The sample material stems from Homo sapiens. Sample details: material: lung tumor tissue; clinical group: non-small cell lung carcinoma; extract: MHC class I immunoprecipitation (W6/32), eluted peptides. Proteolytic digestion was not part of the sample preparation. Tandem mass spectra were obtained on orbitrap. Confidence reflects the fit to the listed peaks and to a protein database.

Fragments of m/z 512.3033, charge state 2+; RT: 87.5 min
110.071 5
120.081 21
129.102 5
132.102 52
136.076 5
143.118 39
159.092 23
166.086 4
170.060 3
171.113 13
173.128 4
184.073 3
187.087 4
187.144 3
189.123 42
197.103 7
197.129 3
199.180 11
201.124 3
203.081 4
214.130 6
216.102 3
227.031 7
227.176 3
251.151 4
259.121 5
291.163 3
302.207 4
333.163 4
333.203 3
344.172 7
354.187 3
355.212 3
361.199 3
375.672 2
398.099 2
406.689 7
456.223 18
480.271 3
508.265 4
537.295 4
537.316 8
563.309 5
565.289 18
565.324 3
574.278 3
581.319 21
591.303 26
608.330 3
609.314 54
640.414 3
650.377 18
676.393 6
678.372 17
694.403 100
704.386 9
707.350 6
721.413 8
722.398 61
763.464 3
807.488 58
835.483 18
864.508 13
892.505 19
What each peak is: 132.102 (y1 +L), 189.123 (y2 +G), 302.207 (y3 +L), 214.130 (b2 +GR), 361.199 (b3 +F), 508.265 (b4 +F), 609.314 (b5 +T), 722.398 (b6 +I), 835.483 (b7 +L), 892.505 (b8 +G), 171.113 (y2-H2O), 197.103 (b2-NH3), 344.172 (b3-NH3), 591.303 (b5-H2O), 704.386 (b6-H2O), 333.203 (a3), 480.271 (a4), 581.319 (a5), 694.403 (a6), 807.488 (a7), 864.508 (a8), 199.180 (int IL-CO), 227.176 (int IL), 120.081 (F immonium)
Peptide: GRFFTILGL
ID confidence: very high
PTMs: none; Molecular formula: C50H78N12O11; Monoisotopic mass: 1022.5913 Da; Explained intensity: 67%; Bond coverage: 7 of 8; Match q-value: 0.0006; Protein match: Transmembrane protein 223 (TMEM223, A0PJW6); Position in protein: 42-50; Species: Homo sapiens; Observed mass: 1022.592 Da; Order not fixed by the main ion series: G1-R2